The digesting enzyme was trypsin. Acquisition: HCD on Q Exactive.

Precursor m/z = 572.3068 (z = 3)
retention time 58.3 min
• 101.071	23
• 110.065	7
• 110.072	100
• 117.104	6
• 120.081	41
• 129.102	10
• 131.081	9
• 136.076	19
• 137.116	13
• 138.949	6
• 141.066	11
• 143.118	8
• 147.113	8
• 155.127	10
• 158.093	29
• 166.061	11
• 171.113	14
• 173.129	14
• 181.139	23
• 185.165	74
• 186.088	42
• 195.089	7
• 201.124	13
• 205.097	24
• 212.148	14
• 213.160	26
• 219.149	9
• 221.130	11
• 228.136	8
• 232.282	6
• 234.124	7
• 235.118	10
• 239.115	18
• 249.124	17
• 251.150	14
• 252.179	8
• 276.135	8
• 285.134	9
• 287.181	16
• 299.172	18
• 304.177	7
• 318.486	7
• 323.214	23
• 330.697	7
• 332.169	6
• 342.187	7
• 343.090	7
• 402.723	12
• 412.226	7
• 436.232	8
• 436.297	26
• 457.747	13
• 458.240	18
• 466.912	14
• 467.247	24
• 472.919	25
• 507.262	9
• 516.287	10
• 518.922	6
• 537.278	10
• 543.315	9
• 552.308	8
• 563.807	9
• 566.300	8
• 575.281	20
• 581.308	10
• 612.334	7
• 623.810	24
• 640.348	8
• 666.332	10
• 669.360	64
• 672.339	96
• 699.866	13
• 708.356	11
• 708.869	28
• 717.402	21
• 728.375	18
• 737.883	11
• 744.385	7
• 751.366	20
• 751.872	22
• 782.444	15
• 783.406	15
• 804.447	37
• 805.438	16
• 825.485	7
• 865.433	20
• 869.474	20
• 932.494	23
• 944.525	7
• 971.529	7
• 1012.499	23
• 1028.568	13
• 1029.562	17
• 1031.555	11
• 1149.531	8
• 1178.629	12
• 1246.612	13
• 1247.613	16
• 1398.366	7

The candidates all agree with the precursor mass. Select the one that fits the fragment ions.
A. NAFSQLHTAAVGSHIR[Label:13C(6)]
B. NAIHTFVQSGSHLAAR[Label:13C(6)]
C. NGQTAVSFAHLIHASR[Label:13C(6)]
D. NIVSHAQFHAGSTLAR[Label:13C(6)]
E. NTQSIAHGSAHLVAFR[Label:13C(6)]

Final answer: B, NAIHTFVQSGSHLAAR[Label:13C(6)]. Matches among the b and y ions: 2 for A, 20 for B, 1 for C, 4 for D and 1 for E.

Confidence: firm
Fragment annotation:
mz,ion
110.07,imm(H)
186.09,b2
120.08,imm(F)
804.45,y8
158.09,a2
708.87,y13++
436.30,y4
472.92,y13+++
932.49,y9
323.21,y3
181.14,y1
101.07,imm(Q)
717.40,y7
458.24,y9-NH3++
299.17,b3
287.18,y5++
783.41,b7
457.75,y9-H2O++
699.87,y13-H2O++
402.72,y8++
1178.63,y11
1031.56,y10
516.29,y10++
666.33,b6-H2O
537.28,b5
581.31,y11-NH3++
436.23,b4
566.30,p-H2O+++
640.35,y12++
252.18,y2
330.70,y6++